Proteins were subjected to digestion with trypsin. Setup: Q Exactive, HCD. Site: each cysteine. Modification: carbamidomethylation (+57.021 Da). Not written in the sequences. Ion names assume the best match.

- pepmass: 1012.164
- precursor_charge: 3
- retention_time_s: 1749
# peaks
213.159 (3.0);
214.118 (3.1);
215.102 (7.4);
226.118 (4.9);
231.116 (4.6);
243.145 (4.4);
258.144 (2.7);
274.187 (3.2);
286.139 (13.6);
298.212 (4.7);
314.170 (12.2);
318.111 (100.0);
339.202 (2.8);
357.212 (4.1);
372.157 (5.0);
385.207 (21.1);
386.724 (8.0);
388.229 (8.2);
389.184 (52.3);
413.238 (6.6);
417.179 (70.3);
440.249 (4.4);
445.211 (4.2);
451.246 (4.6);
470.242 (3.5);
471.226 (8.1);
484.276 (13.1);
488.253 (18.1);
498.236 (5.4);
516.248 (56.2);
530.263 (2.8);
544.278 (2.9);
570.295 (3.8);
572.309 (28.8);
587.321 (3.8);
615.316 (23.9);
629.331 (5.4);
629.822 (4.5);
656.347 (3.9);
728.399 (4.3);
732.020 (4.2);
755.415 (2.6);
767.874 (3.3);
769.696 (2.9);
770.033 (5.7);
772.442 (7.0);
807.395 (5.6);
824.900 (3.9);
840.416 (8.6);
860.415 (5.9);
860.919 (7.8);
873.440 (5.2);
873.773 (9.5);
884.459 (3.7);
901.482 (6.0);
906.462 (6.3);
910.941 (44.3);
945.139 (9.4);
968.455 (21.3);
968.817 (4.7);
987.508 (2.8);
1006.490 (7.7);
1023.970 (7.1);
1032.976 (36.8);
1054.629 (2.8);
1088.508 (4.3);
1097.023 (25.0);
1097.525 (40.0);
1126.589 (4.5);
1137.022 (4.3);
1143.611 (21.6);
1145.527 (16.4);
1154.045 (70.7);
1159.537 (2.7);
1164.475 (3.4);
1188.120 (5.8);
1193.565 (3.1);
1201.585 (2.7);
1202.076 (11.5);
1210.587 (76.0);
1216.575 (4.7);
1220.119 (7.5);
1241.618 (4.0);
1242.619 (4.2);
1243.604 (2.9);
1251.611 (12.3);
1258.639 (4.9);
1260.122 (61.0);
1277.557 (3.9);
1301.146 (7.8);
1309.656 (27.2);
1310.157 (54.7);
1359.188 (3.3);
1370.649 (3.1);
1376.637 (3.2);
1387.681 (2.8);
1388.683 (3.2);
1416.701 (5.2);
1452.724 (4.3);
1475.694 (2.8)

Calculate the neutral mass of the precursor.
3033.470 Da, the result of (m/z minus 1.00728) times 3.

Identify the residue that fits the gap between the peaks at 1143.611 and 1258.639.
The residue matching the gap of 115.028 is aspartate (D), residue mass 115.027.

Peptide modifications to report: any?
Modifications to report: none.

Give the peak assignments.
- 274.187: y(2) +VR
- 388.229: y(3) +N
- 772.442: y(6) +VRE
- 386.724: y(6)^2
- 901.482: y(7) +E
- 451.246: y(7)^2
- 1143.611: y(9) +IE
- 572.309: y(9)^2
- 1258.639: y(10) +D
- 629.822: y(10)^2
- 1387.681: y(11) +E
- 767.874: y(12)^2 +F
- 824.900: y(13)^2 +N
- 860.415: y(14)^2 +A
- 910.941: y(15)^2 +T
- 968.455: y(16)^2 +D
- 1032.976: y(17)^2 +E
- 1097.023: y(18)^2 +K
- 1154.045: y(19)^2 +N
- 1210.587: y(20)^2 +I
- 1260.122: y(21)^2 +V
- 1309.656: y(22)^2 +V
- 1359.188: y(23)^2 +V
- 906.462: y(23)^3
- 1416.701: y(24)^2 +D
- 318.111: b(3) +MAD
- 417.179: b(4) +V
- 516.248: b(5) +V
- 615.316: b(6) +V
- 728.399: b(7) +I
- 656.347: y(5)-NH3
- 755.415: y(6)-NH3
- 884.459: y(7)-NH3
- 1126.589: y(9)-NH3
- 1241.618: y(10)-NH3
- 1370.649: y(11)-NH3
- 1023.970: y(17)-H2O^2
- 1088.508: y(18)-NH3^2
- 1145.527: y(19)-NH3^2
- 1201.585: y(20)-H2O^2
- 1202.076: y(20)-NH3^2
- 1251.611: y(21)-NH3^2
- 1301.146: y(22)-NH3^2
- 498.236: b(5)-H2O
- 389.184: a(4)
- 488.253: a(5)
- 587.321: a(6)
- 1006.490: precursor-NH3^3
- 213.159: int(VI)
- 214.118: int(NV)
- 215.102: int(DV)
- 243.145: int(NK)
- 258.144: int(KE)
- 286.139: int(ADV)
- 298.212: int(VVV)
- 314.170: int(DVV)
- 385.207: int(ADVV)
- 413.238: int(DVVV)
- 860.919: y(14)^2 isotope
- 1097.525: y(18)^2 isotope
- 1242.619: y(10)-NH3 isotope
- 1310.157: y(22)^2 isotope
- 1388.683: y(11) isotope

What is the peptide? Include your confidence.
MADVVVINKEDTANFEDIEEVRENVR
Confidence in the match: almost certain